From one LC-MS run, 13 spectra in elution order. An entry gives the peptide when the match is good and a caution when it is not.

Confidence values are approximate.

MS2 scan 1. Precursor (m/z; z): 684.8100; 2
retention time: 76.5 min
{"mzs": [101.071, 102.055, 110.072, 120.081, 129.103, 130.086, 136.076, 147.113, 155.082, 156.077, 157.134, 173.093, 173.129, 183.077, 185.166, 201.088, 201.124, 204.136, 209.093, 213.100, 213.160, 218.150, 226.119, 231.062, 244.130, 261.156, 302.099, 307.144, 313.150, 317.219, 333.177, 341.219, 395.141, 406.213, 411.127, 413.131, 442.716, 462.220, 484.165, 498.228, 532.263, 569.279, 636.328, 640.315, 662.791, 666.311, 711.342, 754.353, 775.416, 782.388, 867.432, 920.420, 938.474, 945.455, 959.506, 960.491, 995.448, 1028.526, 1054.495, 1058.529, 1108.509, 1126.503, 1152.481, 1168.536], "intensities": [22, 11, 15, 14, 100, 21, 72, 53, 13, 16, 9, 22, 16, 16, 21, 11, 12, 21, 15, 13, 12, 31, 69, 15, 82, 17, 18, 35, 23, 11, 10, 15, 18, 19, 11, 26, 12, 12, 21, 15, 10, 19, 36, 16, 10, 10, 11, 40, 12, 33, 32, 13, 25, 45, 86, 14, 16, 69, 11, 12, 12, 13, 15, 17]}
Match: EAN[Deamidated]DALNAYVC[Carbamidomethyl]K
Confidence: 99%
Annotation:
129.10: y1-18
136.08: imm. Y
147.11: y1
754.35: y6
307.14: y2
867.43: y7
413.13: b4-18
938.47: y8
173.09: a2
130.09: y1-17
484.17: b5-18
569.28: y4
406.21: y3
302.10: int(AN[Deamidated]D)
1168.54: y10
640.32: y5
183.08: b2-18
201.09: b2
102.06: a1

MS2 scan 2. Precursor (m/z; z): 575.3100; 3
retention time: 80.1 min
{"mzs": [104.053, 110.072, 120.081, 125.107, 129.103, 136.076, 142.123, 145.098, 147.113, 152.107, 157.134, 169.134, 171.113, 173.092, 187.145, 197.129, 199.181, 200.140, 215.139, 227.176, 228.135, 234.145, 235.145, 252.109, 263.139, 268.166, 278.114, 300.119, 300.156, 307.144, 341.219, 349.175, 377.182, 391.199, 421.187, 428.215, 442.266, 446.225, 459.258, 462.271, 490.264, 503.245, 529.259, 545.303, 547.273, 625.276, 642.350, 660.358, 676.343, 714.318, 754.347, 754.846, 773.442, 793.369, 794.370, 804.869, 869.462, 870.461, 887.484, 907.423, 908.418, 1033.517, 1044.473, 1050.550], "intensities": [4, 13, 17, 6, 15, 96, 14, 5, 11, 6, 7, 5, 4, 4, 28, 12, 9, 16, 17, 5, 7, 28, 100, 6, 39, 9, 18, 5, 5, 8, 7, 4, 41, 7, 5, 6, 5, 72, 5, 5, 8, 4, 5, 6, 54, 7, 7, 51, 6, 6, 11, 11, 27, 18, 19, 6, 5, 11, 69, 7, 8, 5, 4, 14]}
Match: [Carbamyl]-IDFRVYNLLTPDSK
Confidence: 90%
Annotation:
235.15: int(VY-28)
136.08: imm. Y
446.23: y4
887.48: y8
547.27: y5
660.36: y6
377.18: int(VYN)
263.14: int(VY)
234.15: y2
187.15: int(LT-28)
773.44: y7
278.11: int(YN)
215.14: int(LT)
120.08: imm. F
200.14: int(NL-28)
129.10: a1
1050.55: y9
197.13: int(LT-18)
147.11: y1
870.46: y8-17
199.18: int(LL-28)
490.26: int(VYNL)
228.14: int(NL)
391.20: a3
642.35: y6-18
341.22: int(NLL)
428.22: y4-18
227.18: int(LL)
529.26: y5-18
442.27: int(NLLT)
300.12: int(PDS)
1033.52: y9-17
349.18: y3

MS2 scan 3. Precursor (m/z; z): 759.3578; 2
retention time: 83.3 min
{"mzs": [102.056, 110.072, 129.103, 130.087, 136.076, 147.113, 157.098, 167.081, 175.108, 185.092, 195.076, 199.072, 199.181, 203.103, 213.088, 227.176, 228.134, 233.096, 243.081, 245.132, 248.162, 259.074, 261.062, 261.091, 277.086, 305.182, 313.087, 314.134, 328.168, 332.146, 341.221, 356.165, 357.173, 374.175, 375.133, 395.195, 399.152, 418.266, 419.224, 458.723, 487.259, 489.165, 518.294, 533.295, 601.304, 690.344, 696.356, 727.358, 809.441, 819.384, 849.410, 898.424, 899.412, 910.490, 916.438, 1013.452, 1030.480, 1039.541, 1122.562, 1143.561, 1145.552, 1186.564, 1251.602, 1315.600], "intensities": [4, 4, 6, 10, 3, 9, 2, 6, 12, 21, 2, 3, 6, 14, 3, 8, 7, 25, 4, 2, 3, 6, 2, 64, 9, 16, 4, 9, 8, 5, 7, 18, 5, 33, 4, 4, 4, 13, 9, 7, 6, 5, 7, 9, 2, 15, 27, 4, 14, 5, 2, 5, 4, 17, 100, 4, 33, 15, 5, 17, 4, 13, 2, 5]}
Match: EMILNPEGDVNSAK picked at isotope +1
Confidence: 90%
Annotation:
916.44: y9
261.09: b2
374.18: b3
1030.48: y10
233.10: a2
356.17: b3-18
1143.56: y11
305.18: y3
690.34: y7
130.09: y1-17
147.11: y1
419.22: y4
227.18: int(IL)
341.22: int(ILN)
458.72: y9(2+)
228.13: int(LN)
518.29: y5
129.10: y1-18
199.18: int(IL-28)
487.26: b4
898.42: y9-18
819.38: y8
243.08: b2-18
1013.45: y10-17
899.41: y9-17
399.15: int(PEGD)
102.06: a1
601.30: b5
245.13: int(MI)

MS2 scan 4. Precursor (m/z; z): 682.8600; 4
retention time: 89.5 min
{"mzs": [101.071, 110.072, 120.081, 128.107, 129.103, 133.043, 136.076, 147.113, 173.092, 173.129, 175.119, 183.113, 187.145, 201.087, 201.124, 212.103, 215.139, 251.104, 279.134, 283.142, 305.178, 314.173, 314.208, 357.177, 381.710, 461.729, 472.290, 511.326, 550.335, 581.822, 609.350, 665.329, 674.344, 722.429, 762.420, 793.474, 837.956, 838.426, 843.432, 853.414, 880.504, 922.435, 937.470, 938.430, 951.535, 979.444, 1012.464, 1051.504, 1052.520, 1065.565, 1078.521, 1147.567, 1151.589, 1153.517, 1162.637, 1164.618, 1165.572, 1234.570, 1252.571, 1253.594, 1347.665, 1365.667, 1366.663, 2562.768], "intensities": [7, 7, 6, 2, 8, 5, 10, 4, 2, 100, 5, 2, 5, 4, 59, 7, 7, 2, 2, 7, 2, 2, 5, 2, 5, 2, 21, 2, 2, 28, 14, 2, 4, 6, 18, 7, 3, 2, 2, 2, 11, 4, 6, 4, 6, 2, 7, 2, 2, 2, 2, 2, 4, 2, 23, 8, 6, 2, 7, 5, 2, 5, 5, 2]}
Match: TVLSSSLNNHPQTSVPNASALHPSLR picked at isotope +1
Confidence: 55%
Other candidates: TVLSSSLN[Deamidated]NHPQTSVPNASALHPSLR (confidence 20%); TVLSSSLNN[Deamidated]HPQTSVPNASALHPSLR (confidence 15%)
Annotation for the leading candidate:
173.13: a2
201.12: b2
581.82: y11(2+)
1162.64: y11
472.29: y4
609.35: y5
880.50: y8
212.10: int(PN)
101.07: imm. Q
110.07: imm. H
793.47: y7
283.14: int(PNA)
722.43: y6
951.54: y9
314.21: b3
175.12: y1
837.96: y16(2+)
183.11: b2-18
305.18: y5(2+)

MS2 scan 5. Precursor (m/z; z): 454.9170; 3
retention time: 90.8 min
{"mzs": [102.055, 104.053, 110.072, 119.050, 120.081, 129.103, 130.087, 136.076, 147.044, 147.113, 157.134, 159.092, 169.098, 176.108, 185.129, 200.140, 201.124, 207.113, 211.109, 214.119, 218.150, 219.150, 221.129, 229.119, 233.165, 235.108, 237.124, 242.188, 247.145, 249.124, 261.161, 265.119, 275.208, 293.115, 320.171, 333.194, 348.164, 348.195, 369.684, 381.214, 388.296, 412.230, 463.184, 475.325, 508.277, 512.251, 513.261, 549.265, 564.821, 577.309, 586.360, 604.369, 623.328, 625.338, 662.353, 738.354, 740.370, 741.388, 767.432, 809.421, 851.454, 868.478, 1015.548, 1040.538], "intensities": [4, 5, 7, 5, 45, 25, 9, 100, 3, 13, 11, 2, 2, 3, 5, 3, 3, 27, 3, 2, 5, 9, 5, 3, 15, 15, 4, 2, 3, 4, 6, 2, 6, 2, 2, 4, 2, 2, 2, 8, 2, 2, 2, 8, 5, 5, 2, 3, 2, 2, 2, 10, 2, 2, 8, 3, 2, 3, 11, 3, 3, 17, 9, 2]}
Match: YALFTYESLKK
Confidence: 99%
Annotation:
136.08: imm. Y
120.08: imm. F
207.11: a2
129.10: y1-18
868.48: y7
235.11: b2
233.17: int(LF-28)
147.11: y1
157.13: int(AL-28)
767.43: y6
604.37: y5
130.09: y1-17
1015.55: y8
475.33: y4
261.16: int(LF)
275.21: y2
185.13: int(AL)
508.28: y8(2+)
221.13: int(FT-28)
102.06: imm. E
249.12: int(FT)
237.12: int(TY-28)
201.12: int(SL)
851.45: y7-17
388.30: y3
265.12: int(TY)
586.36: y5-18
242.19: int(LK)
564.82: y9(2+)
348.20: b3
293.12: int(YE)

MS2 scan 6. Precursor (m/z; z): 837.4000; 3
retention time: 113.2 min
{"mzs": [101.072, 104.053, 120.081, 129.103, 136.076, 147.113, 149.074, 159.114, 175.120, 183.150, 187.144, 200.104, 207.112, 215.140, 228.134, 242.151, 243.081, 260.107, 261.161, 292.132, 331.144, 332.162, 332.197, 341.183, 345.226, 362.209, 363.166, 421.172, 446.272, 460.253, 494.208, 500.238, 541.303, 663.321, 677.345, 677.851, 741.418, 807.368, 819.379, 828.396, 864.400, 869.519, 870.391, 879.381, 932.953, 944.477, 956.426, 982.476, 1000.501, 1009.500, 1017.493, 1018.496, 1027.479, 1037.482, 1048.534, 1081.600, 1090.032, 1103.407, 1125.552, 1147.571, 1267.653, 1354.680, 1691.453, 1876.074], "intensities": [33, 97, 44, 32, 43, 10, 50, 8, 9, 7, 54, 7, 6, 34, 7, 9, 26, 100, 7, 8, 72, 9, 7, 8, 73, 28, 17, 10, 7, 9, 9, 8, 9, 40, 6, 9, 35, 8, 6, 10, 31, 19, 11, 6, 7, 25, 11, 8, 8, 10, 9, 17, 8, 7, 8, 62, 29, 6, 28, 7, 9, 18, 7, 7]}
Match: MQAYQYEQISADPDKPLADGIR picked at isotope +1
Confidence: 85%
Annotation:
260.11: b2
104.05: imm. M
345.23: y3
331.14: b3
1081.60: y10
136.08: imm. Y
741.42: y7
101.07: imm. Q
1090.03: y19(2+)
1125.55: y20(2+)
362.21: y7-18(2+)
243.08: b2-17
944.48: y17(2+)
869.52: y8
1354.68: y13
363.17: int(QAY)
421.17: int(QYE)
460.25: y4
677.85: y13(2+)
1267.65: y12
494.21: b4
175.12: y1
242.15: int(QI)
541.30: y10(2+)
341.18: int(PDK)
292.13: int(YQ)
200.10: int(QA)

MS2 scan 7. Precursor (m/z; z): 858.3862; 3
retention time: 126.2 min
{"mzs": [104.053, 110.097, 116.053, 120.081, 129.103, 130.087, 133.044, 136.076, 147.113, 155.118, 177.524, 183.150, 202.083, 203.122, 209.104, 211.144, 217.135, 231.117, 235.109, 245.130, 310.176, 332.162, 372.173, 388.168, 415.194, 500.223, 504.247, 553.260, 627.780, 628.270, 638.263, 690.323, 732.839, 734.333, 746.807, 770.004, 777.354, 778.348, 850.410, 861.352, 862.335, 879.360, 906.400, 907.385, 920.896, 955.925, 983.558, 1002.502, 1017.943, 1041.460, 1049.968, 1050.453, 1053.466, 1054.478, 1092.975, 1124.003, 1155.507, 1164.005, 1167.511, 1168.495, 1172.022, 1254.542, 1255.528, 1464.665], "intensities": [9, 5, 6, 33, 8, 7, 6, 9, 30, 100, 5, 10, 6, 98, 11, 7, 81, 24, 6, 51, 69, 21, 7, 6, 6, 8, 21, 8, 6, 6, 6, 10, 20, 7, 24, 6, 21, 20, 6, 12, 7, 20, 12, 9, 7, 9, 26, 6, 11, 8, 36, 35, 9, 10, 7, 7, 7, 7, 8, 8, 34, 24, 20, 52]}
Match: VMPFSTAC[Carbamidomethyl]NTPLSNFESHQN[Deamidated]YK
Confidence: 90%
Other candidates: VMPFSTAC[Carbamidomethyl]NTPLSNFESHQ[Deamidated]NYK (confidence 10%)
Same sequence; the site is what is uncertain.
Annotation for the leading candidate:
203.12: a2
217.14: int(PF-28)
310.18: y2
1464.67: y12
245.13: int(PF)
1049.97: y18(2+)
1172.02: y20(2+)
120.08: imm. F
147.11: y1
231.12: b2
1254.54: y10
504.25: int(PFSTA)
332.16: int(PFS)
777.35: y6
732.84: y12(2+)
906.40: y7
690.32: y5
183.15: int(PL-28)
1054.48: y8 13C
136.08: imm. Y
1053.47: y8
955.93: y16(2+)
104.05: imm. M
553.26: y4
1041.46: y18-17(2+)
129.10: y1-18
1167.51: y9
211.14: int(PL)
130.09: y1-17
133.04: imm. C(cam)
235.11: int(FS)
627.78: y10(2+)
202.08: int(SN)

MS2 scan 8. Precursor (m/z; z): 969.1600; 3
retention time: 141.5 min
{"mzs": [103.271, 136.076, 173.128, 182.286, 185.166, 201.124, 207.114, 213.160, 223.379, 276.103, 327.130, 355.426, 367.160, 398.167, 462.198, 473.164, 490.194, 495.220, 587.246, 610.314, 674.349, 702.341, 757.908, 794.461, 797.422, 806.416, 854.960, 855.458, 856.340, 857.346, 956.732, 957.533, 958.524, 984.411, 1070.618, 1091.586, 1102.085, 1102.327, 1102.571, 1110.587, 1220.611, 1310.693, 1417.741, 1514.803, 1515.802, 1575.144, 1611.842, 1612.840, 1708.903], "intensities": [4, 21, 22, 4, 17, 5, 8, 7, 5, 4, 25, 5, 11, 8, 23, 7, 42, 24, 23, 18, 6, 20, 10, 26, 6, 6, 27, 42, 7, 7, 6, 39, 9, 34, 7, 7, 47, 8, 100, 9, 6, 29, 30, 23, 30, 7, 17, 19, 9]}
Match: LVPDNYPPGDQ[Deamidated]PPPPSYIYGAQHLLR
Confidence: 85%
Other candidates: LVPDNYPPGDQPPPPSYIYGAQHLLR picked at isotope +1 (confidence 5%)
The 1 Da shift has two readings: isotope or deamidation.
Annotation for the leading candidate:
1102.57: y20(2+)
855.46: y15(2+) 13C
490.19: int(PDNY)
957.53: y8
1417.74: y12
1515.80: y13 13C
854.96: y15(2+)
794.46: y7
327.13: int(PDN)
587.25: int(PDNYP)
1514.80: y13
136.08: imm. Y
702.34: b6
1612.84: y14 13C
185.17: a2
1611.84: y14
367.16: int(PPGD)
757.91: y13(2+)
1708.90: y15
213.16: b2
1070.62: y9
797.42: y14-18(2+)
674.35: a6

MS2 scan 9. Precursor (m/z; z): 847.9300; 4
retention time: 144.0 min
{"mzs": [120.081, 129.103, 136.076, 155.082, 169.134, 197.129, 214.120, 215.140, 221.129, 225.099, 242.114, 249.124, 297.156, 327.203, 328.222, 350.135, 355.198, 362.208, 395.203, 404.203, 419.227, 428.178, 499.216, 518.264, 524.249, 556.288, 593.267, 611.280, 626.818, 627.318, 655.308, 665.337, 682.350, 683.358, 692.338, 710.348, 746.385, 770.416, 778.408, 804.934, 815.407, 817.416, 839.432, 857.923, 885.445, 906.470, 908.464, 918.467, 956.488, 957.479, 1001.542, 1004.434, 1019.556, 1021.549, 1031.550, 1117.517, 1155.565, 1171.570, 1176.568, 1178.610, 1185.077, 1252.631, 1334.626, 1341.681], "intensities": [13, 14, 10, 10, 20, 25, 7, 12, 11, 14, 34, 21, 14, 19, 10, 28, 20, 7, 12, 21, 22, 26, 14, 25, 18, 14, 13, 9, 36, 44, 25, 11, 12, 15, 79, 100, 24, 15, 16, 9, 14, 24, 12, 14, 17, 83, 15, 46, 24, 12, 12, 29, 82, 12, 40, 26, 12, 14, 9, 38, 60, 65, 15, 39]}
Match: SHGLESVPVLPGSGEAGVSFDLPAQADTLHSANK picked at isotope +1
Confidence: 90%
Annotation:
710.35: b7
906.47: b9
1019.56: b10
692.34: b7-18
1252.63: y12
1185.08: y24(2+)
627.32: y12(2+) 13C
626.82: y12(2+)
242.11: int(PGS)
350.14: int(SFD)
428.18: int(PGSGE)
197.13: int(VP)
956.49: y9
419.23: y4
404.20: b8(2+)
169.13: int(VP-28)
355.20: int(LPGS)
524.25: b5
885.45: y8
770.42: y7
683.36: y13(2+)
225.10: b2
857.92: y16(2+)
297.16: int(PAQ)
556.29: y5
129.10: y1-18
499.22: int(PGSGEA)
120.08: imm. F
593.27: b6-18
682.35: a7
395.20: b4
215.14: int(TL)
1001.54: b10-18
1155.57: y11
155.08: int(PG)
1176.57: y24-17(2+)
611.28: b6

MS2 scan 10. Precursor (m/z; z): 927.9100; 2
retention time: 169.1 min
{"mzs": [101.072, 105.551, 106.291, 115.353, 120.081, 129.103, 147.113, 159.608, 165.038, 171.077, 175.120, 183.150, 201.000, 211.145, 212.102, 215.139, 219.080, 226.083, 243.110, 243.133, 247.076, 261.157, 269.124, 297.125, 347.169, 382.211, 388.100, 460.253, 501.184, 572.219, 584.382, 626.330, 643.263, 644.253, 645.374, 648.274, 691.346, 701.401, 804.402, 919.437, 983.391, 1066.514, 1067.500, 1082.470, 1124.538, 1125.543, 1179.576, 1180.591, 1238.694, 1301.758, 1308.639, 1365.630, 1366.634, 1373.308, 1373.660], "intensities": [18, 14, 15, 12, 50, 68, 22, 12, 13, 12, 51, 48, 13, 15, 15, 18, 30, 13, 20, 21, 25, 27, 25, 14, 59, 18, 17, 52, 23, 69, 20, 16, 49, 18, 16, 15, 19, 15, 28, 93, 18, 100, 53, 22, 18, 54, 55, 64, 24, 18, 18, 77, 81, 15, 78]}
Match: DMN[Deamidated]QGELFDC[Carbamidomethyl]ALLGDR
Confidence: 40%
Other candidates: DMNQGELFDC[Carbamidomethyl]ALLGDR picked at isotope +1 (confidence 35%); DMNQ[Deamidated]GELFDC[Carbamidomethyl]ALLGDR (confidence 20%)
Annotation for the leading candidate:
1066.51: y9
919.44: y8
1366.63: y12 13C
1365.63: y12
347.17: y3
1179.58: y10
460.25: y4
175.12: y1
120.08: imm. F
219.08: a2
804.40: y7
247.08: b2
101.07: imm. Q
1308.64: y11

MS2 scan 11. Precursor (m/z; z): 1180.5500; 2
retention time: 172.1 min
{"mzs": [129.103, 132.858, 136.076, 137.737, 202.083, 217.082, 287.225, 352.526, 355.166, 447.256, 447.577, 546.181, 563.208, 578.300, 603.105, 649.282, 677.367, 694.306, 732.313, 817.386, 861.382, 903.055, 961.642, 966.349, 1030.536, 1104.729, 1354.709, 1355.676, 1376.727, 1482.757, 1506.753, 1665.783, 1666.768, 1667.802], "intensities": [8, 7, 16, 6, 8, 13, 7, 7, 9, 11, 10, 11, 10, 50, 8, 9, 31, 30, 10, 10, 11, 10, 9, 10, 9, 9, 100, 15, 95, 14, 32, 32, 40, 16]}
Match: SEYSNLC[Carbamidomethyl]EPEQFVVVMSNVK picked at isotope +1
Confidence: 85%
Annotation:
1376.73: y12
578.30: y5
677.37: y6
694.31: b6
136.08: imm. Y
217.08: b2
447.26: y4
966.35: b8-17
563.21: b5-18
202.08: int(SN)
129.10: y1-18

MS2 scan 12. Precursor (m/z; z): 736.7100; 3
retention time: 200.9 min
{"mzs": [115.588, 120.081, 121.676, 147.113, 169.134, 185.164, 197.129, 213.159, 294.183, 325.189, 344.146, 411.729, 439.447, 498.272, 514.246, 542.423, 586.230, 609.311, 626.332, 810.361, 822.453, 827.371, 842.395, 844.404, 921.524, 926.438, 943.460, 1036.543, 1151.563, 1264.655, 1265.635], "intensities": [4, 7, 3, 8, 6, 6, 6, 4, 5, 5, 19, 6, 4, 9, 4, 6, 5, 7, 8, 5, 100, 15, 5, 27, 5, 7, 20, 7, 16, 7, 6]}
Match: LSC[Carbamidomethyl]QNLGAVLDDVPVQGFFK picked at isotope +1
Confidence: 90%
Annotation:
822.45: y7
844.40: b8
943.46: b9
344.15: int(LDD)
1151.56: y10
827.37: b8-17
498.27: y4
626.33: y5
147.11: y1
120.08: imm. F
609.31: y5-17
1036.54: y9
926.44: b9-17
1264.66: y11
169.13: int(VP-28)
411.73: y7(2+)
185.16: int(VL-28)
197.13: int(VP)
921.52: y8
325.19: int(PVQ)
586.23: b5-17
294.18: y2
213.16: int(VL)

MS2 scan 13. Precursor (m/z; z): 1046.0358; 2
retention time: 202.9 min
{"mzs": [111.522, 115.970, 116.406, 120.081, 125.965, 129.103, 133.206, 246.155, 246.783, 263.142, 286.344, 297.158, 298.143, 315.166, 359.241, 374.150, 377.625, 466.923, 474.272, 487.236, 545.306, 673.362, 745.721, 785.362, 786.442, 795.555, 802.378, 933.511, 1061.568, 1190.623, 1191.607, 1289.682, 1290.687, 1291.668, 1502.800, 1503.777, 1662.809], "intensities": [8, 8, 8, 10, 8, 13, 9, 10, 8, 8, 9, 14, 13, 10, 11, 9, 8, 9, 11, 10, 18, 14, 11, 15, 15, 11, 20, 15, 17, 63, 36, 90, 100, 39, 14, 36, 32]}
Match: NTVLC[Carbamidomethyl]N[Deamidated]VVEQFLQADLAR
Confidence: 50%
Other candidates: N[Deamidated]TVLC[Carbamidomethyl]NVVEQFLQADLAR (confidence 45%)
Same sequence; the site is what is uncertain.
Annotation for the leading candidate:
1290.69: y11 13C
1289.68: y11
1190.62: y10
1503.78: y13
802.38: b7
545.31: y5
1061.57: y9
785.36: b7-17
933.51: y8
786.44: y7
673.36: y6
297.16: b3-18
298.14: b3-17
359.24: y3
474.27: y4
120.08: imm. F
315.17: b3
246.16: y2

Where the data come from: In terms of species, the sample is from Homo sapiens. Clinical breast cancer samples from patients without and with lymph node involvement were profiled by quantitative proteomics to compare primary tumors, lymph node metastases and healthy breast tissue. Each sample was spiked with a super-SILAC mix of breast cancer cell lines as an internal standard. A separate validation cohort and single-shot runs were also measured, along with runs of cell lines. Recorded for this sample: material: cell line. The protease used was trypsin. Acquired with HCD fragmentation.